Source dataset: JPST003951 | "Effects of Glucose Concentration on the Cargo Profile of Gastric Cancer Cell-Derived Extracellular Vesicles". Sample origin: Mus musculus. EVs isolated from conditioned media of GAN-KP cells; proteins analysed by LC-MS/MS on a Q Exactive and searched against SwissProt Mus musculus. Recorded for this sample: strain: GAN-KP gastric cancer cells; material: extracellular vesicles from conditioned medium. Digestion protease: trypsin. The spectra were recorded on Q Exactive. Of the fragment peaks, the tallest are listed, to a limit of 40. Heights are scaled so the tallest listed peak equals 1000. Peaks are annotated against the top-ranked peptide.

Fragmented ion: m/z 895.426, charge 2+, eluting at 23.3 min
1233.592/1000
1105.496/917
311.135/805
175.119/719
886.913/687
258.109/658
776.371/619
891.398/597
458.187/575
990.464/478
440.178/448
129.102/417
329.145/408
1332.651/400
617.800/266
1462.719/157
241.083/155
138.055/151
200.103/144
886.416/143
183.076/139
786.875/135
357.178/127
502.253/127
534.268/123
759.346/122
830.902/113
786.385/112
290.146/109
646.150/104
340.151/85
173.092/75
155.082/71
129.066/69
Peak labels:
mz,ion
173.09,a2
175.12,y1
183.08,b2-H2O
200.10,int. AQ
258.11,int. QE
290.15,y2
311.14,b3-H2O
329.15,b3
357.18,int. QEV
440.18,b4-H2O
458.19,b4
534.27,y4
759.35,y6-NH3
776.37,y6
786.39,y13-H2O++
786.88,y13-NH3++
830.90,y14++
886.42,precursor-H2O++
886.91,precursor-NH3++
891.40,y7
990.46,y8
1105.50,y9
1233.59,y10
1332.65,y11
Sequence: EAQEVKDVDQNLMDR
ID confidence: firm
Mods: none; Molecular formula: C72H120N22O29S; Monoisotopic mass: 1788.8312 Da; Explained intensity: 86%; From protein: Laminin subunit gamma-1 (Lamc1, P02468); Location: 1086-1100